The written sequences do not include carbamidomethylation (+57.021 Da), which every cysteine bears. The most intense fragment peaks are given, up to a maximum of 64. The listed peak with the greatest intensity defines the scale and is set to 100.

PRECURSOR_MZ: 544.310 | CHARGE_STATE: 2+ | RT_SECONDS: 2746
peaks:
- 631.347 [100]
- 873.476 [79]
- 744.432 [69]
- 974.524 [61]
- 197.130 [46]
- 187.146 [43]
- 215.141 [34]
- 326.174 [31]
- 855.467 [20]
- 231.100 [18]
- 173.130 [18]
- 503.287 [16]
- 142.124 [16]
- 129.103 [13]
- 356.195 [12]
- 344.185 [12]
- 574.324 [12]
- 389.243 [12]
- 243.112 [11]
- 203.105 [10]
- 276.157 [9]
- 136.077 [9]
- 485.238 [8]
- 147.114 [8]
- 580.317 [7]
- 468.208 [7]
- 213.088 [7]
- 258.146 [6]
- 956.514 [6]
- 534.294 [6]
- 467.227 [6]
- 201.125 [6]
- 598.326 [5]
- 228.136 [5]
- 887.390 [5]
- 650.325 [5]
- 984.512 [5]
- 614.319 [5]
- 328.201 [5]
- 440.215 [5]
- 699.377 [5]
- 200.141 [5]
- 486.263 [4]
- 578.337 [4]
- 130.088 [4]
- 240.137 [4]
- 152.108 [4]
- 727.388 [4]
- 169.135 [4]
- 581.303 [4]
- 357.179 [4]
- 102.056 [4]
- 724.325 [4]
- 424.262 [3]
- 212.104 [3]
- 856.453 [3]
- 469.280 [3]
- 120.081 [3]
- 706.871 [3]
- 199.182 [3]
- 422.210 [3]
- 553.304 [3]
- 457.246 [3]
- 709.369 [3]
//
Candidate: ITEIGANLEK, 99%
PTMs: none
Theoretical neutral mass: 1086.5921 Da
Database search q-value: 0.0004
Ion assignments: immonium E = 102.06; y1-H2O+ = 129.10; y1-NH3+ = 130.09; y1+ = 147.11; a2+ = 187.15; b2-H2O+ = 197.13; NL-CO internal = 200.14; TE-CO internal = 203.11; TE-H2O internal = 213.09; b2+ = 215.14; NL internal = 228.14; TE internal = 231.10; GAN internal = 243.11; y2-H2O+ = 258.15; y2+ = 276.16; b3-H2O+ = 326.17; b3+ = 344.19; IGAN internal = 356.20; NLE internal = 357.18; y3+ = 389.24; y4-NH3+ = 486.26; y4+ = 503.29; y5+ = 574.32; y6-NH3+ = 614.32; y6+ = 631.35; b7+ = 699.38; y7+ = 744.43; y8-H2O+ = 855.47; y8-NH3+ = 856.45; y8+ = 873.48; y9-H2O+ = 956.51; y9+ = 974.52

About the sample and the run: The proteins underwent trypsin digestion. Acquired on Orbitrap Fusion Lumos with HCD.